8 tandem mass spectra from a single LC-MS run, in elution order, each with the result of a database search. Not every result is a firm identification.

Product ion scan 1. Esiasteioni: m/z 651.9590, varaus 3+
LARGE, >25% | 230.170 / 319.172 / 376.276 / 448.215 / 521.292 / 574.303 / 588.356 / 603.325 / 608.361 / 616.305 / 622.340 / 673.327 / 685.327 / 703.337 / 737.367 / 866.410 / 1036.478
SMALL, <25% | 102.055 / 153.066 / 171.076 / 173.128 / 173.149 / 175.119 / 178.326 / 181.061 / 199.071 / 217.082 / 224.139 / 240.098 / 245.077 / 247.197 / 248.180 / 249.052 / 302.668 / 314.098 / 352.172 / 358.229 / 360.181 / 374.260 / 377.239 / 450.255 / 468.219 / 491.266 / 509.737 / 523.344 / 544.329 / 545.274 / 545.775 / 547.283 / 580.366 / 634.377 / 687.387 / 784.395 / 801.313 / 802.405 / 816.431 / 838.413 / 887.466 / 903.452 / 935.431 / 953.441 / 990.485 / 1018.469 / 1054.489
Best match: (+229.16)-GYATDESTVS(+79.97)SVQ(+0.98)GSR
ID confidence: 85%
Elemental formula: C74[13C]4H126N20[15N]O35P; Neutral mass: 1952.855 Da
Peak labels: 102.055 imm. E, 175.119 y1, 199.071 internal TD-H2O, 217.082 internal TD, 230.170 cleaved tag, 245.077 internal DE, 319.172 y3, 352.172 y7-H3PO4^2+, 448.215 y4, 450.255 b2, 521.292 b3, 547.283 y5, 616.305 y6-H2O, 622.340 b4, 703.337 y7-H3PO4, 737.367 b5, 801.313 y7, 802.405 y8-H3PO4, 838.413 a6, 866.410 b6, 903.452 y9-H3PO4, 935.431 b7-H2O, 953.441 b7, 990.485 y10-H3PO4, 1036.478 b8-H2O, 1054.489 b8

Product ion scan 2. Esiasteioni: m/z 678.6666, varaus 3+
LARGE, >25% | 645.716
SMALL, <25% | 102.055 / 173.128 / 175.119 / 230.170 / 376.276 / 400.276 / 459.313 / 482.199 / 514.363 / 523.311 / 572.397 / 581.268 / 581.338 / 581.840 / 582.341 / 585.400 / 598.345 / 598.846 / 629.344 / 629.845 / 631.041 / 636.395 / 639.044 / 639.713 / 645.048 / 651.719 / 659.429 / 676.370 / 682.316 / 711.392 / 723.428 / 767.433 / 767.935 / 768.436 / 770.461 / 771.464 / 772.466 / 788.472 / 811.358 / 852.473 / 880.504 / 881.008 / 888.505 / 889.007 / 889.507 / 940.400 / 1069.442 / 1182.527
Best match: ASGEHVTEEEIESLM(+15.99)K(+229.16)
ID confidence: 90%
Elemental formula: C82[13C]4H141N20[15N]O33S; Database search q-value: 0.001; Neutral mass: 2032.978 Da
Peak labels: 102.055 imm. E, 230.170 cleaved tag, 376.276 y1, 459.313 y2-CH4SO, 482.199 b5, 523.311 y2, 572.397 y3-CH4SO, 581.268 b6, 636.395 y3, 659.429 y4-CH4SO, 682.316 b7, 723.428 y4, 788.472 y5-CH4SO, 811.358 b8, 852.473 y5, 940.400 b9, 1069.442 b10, 1182.527 b11

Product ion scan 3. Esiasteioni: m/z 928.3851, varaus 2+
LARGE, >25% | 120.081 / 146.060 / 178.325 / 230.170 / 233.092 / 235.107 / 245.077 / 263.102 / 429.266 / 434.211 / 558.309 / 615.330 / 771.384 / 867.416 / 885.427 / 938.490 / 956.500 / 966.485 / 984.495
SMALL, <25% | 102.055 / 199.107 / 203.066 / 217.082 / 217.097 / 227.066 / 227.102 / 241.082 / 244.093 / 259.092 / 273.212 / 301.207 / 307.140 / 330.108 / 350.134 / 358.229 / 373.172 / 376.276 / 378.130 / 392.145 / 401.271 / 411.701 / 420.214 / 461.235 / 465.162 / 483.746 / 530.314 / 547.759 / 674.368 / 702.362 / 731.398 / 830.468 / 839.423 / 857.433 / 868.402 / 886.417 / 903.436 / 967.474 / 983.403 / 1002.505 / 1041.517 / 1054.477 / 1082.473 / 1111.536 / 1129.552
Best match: (+229.16)-AGAEGSS(+79.97)NVFSMFDQ
ID confidence: 95%
Elemental formula: C73[13C]4H116N18[15N]O30PS; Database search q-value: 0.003; Neutral mass: 1854.756 Da
Peak labels: 102.055 imm. E, 120.081 imm. F, 230.170 cleaved tag, 244.093 y2-H2O, 245.077 y2-NH3, 273.212 a1, 301.207 b1, 358.229 b2, 392.145 y3-NH3, 401.271 a3, 429.266 b3, 530.314 a4, 558.309 b4, 615.330 b5, 674.368 a6, 702.362 b6, 771.384 b7-H3PO4, 885.427 b8-H3PO4, 983.403 b8, 984.495 b9-H3PO4, 1054.477 a9, 1082.473 b9

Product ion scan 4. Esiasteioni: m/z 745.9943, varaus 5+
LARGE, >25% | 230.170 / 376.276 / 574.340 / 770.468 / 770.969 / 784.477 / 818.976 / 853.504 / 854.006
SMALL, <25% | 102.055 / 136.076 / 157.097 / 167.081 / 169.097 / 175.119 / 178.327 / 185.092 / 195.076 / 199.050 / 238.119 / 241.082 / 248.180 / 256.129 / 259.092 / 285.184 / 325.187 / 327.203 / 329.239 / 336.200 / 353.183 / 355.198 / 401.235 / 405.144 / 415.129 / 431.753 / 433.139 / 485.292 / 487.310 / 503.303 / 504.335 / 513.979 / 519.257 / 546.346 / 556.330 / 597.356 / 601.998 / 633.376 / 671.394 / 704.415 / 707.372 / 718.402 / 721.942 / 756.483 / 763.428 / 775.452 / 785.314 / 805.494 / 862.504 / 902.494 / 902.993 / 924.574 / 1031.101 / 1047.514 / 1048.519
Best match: (+229.16)-VSSAPIPC(+45.99)PSPSPAPSAVPS(+79.97)PPK(+229.16)NVAAEQK(+229.16) with an M+2 precursor
ID confidence: 80%
Neutral mass: 3724.935 Da (M+2 peak)
Peak labels: 102.055 imm. E, 157.097 internal PS-CO, 167.081 internal PS-H2O, 169.097 internal AP, 185.092 internal PS, 230.170 cleaved tag, 238.119 internal SAP-H2O, 256.129 internal SAP, 329.239 b1, 353.183 internal PSPA, 355.198 internal PSAV, 376.276 y1, 485.292 b3-H2O, 487.310 y2-NH3, 503.303 b3, 504.335 y2, 513.979 y10^3+, 546.346 a4, 556.330 b4-H2O, 574.340 b4, 601.998 y12^3+, 633.376 y3, 671.394 b5, 704.415 y4, 721.942 y9^2+, 756.483 a6, 770.468 y10^2+, 770.969 y10^2+ iso1, 775.452 y5, 784.477 b6, 853.504 y12-H3PO4^2+, 854.006 y12-H3PO4^2+ iso1, 902.494 y12^2+, 902.993 y12^2+ iso1

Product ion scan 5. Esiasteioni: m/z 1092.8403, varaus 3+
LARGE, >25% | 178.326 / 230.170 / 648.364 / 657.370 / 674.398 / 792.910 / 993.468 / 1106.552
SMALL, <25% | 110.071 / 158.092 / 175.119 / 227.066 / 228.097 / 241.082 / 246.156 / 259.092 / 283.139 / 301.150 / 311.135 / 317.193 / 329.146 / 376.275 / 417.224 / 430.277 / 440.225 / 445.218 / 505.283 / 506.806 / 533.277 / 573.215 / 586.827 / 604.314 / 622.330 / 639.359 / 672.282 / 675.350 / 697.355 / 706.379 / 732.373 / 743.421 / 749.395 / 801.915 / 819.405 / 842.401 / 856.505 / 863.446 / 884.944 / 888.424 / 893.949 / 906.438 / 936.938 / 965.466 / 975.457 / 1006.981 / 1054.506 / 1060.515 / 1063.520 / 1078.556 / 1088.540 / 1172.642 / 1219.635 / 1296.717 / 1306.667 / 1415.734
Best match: (+229.16)-SSEAAGSSSLISHC(+45.99)SSDPADRLS(+79.97)PFLAAR with an M+2 precursor
ID confidence: 99%
Elemental formula: C130[13C]4H218N38[15N]O50PS2; Neutral mass: 3275.499 Da (M+2 peak)
Peak labels: 110.071 imm. H, 158.092 y1-NH3, 175.119 y1, 230.170 cleaved tag, 246.156 y2, 317.193 y3, 329.146 internal EAAG, 430.277 y4, 440.225 internal PADR, 505.283 a3, 506.806 y9-H3PO4^2+, 533.277 b3, 604.314 b4, 648.364 y12-H3PO4^2+, 657.370 y6-NH3, 674.398 y6, 675.350 b5, 697.355 y12^2+, 732.373 b6, 743.421 y7-H3PO4, 749.395 y14-H3PO4^2+, 792.910 y15-H3PO4^2+, 819.405 b7, 856.505 y8-H3PO4, 888.424 b8-H2O, 906.438 b8, 975.457 b9-H2O, 993.468 b9, 1078.556 a10, 1088.540 b10-H2O, 1106.552 b10, 1219.635 b11, 1306.667 b12

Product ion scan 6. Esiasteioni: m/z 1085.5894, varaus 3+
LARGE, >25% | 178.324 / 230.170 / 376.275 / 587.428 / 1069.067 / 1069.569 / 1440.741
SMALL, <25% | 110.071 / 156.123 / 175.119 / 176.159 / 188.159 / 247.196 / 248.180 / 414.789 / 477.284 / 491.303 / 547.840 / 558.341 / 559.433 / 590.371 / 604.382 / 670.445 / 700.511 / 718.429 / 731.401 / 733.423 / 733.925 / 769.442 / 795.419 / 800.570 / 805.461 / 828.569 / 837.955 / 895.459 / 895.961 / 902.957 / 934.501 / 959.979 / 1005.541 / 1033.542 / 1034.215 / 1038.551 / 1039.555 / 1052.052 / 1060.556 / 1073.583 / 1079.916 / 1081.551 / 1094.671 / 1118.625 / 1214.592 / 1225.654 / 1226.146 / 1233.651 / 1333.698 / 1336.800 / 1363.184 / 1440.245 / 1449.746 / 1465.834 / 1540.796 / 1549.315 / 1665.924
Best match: (+229.16)-K(+229.16)IQHELEEAEERADIAESQVN(+0.98)K(+229.16)
ID confidence: 50%
Not ruled out: (+229.16)-K(+229.16)LQHELEEAEERADIAESQVN(+0.98)K(+229.16) (confidence 50%)
Neutral mass: 3253.746 Da
Peak labels for the leading candidate: 110.071 imm. H, 230.170 cleaved tag, 376.275 y1, 414.789 b3^2+, 491.303 y2, 547.840 b5^2+, 559.433 a1, 587.428 b1, 590.371 y3, 604.382 b6^2+, 700.511 b2, 718.429 y4, 733.423 b8^2+, 733.925 b8^2+ iso1, 795.419 y12^2+, 800.570 a3, 805.461 y5, 828.569 b3, 895.459 y14^2+, 895.961 y14^2+ iso1, 934.501 y6, 959.979 y15^2+, 1005.541 y7, 1060.556 b14-NH3^2+, 1069.067 b14^2+, 1069.569 b14^2+ iso1, 1079.916 precursor-NH3^3+, 1094.671 b5, 1118.625 y8, 1225.654 b17^2+, 1226.146 b17^2+ iso1, 1233.651 y9, 1336.800 b7, 1440.245 b21^2+, 1440.741 b21^2+ iso1, 1465.834 b8, 1665.924 b10

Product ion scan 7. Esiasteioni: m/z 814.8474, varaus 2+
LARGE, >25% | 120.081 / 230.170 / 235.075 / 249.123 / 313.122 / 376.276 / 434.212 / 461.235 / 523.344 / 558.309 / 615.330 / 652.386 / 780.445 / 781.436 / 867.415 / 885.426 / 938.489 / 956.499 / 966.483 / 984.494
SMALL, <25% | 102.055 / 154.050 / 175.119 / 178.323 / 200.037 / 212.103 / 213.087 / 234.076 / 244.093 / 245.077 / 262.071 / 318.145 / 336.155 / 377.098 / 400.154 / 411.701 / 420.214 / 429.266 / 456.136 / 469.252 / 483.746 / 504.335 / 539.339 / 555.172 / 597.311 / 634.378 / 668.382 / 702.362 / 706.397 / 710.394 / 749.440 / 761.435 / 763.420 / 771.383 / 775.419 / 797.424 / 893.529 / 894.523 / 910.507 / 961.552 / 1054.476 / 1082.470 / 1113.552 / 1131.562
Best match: (+229.16)-AGAEGSS(+79.97)NVFSM(+15.99)F
ID confidence: 98%
Elemental formula: C64[13C]4H103N15[15N]O26PS; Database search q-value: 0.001; Neutral mass: 1627.680 Da
Peak labels: 102.055 imm. E, 120.081 imm. F, 230.170 cleaved tag, 249.123 y2-CH4SO, 313.122 y2, 336.155 y3-CH4SO, 400.154 y3, 429.266 b3, 558.309 b4, 615.330 b5, 702.362 b6, 771.383 b7-H3PO4, 885.426 b8-H3PO4, 984.494 b9-H3PO4, 1054.476 a9, 1082.470 b9, 1131.562 b10-H3PO4

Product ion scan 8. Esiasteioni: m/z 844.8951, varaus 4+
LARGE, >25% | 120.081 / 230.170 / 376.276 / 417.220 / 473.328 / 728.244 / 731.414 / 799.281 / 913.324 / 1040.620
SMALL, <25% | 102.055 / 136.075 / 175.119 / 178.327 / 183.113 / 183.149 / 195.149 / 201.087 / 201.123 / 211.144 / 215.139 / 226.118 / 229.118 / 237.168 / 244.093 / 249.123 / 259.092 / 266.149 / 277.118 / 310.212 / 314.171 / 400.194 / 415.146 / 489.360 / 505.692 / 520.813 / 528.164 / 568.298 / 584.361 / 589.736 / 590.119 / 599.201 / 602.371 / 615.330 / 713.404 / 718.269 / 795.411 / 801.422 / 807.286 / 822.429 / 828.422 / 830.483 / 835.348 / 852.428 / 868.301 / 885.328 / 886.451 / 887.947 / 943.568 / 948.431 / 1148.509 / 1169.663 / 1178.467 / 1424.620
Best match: (+229.16)-C(+45.99)C(+45.99)AEANPPAC(+45.99)YGTVLAEFQPLVEEPK(+229.16) with an M+1 precursor
ID confidence: 50%
Not ruled out: (+229.16)-C(+45.99)C(+45.99)AEANPPAC(+45.99)YGTVLAEFQ(+0.98)PLVEEPK(+229.16) (confidence 50%)
Neutral mass: 3375.551 Da (M+1 peak)
Peak labels for the leading candidate: 102.055 imm. E, 120.081 imm. F, 136.075 imm. Y, 183.113 internal TV-H2O, 183.149 internal PL-CO, 201.087 internal AE, 201.123 internal TV, 211.144 internal PL, 226.118 internal QP, 229.118 internal VE, 230.170 cleaved tag, 237.168 y2^2+, 249.123 internal EF-CO, 259.092 internal EE, 266.149 internal PPA, 277.118 internal EF, 310.212 internal PLV, 314.171 internal LAE, 376.276 y1, 415.146 internal PPAC(+45.99), 473.328 y2, 520.813 y7^2+, 528.164 b2, 568.298 internal PLVEE, 584.361 y3-H2O, 599.201 b3, 602.371 y3, 713.404 y4-H2O, 728.244 b4, 731.414 y4, 799.281 b5, 830.483 y5, 885.328 a6, 913.324 b6, 943.568 y6, 1040.620 y7, 1178.467 b9

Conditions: Organism(s): Mus musculus. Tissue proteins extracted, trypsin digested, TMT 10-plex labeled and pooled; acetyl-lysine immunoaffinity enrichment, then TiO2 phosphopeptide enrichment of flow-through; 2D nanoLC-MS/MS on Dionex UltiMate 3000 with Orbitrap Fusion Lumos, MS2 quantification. Conditions of this sample: strain: C57BL/6J; material: quadriceps muscle; extract: TiO2 phosphopeptide enrichment (acetyl-lysine flow-through); sex: male; mixed groups: young, aged, aged + Corylin, pooled reference. Digestion enzyme: trypsin. MS/MS acquired on Orbitrap Fusion Lumos.